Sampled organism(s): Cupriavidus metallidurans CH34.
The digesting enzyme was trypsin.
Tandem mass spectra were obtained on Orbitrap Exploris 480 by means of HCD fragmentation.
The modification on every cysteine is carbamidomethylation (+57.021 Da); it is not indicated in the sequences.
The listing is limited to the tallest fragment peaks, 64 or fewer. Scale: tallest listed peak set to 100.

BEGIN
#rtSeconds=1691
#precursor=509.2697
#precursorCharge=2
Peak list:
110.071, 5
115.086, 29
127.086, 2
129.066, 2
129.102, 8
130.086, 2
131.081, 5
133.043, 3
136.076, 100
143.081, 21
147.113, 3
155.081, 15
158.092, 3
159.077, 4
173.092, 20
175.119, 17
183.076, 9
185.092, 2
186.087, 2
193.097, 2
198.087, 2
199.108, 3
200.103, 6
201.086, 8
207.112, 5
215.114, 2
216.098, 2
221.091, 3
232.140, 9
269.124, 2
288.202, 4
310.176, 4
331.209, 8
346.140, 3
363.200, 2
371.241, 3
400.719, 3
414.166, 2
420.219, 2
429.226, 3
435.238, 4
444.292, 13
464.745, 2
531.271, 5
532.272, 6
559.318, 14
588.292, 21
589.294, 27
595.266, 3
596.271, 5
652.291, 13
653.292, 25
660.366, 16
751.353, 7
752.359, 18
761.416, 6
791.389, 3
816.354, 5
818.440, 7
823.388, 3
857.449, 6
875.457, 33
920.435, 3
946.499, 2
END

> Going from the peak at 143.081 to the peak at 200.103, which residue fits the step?
The separation is 57.022, consistent with glycine (G) at residue mass 57.021.

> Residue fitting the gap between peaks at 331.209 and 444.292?
The gap equals 113.083 and corresponds to leucine or isoleucine (L/I), which has a residue mass of 113.084.

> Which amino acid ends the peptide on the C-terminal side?
Arginine, i.e. R.

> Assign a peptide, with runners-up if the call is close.
* AAGGTTDIVGR, very strong

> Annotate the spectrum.
m/z 115.086: a2
m/z 143.081: b2
m/z 158.092: y1-NH3
m/z 175.119: y1
m/z 186.087: int. AGG
m/z 198.087: int. GGT-H2O
m/z 200.103: b3
m/z 215.114: y2-NH3
m/z 216.098: int. GGT
m/z 232.140: y2
m/z 331.209: y3
m/z 400.719: y8-H2O++
m/z 429.226: y9-H2O++
m/z 444.292: y4
m/z 464.745: y10-H2O++
m/z 559.318: y5
m/z 660.366: y6
m/z 761.416: y7
m/z 818.440: y8
m/z 857.449: y9-H2O
m/z 875.457: y9
m/z 946.499: y10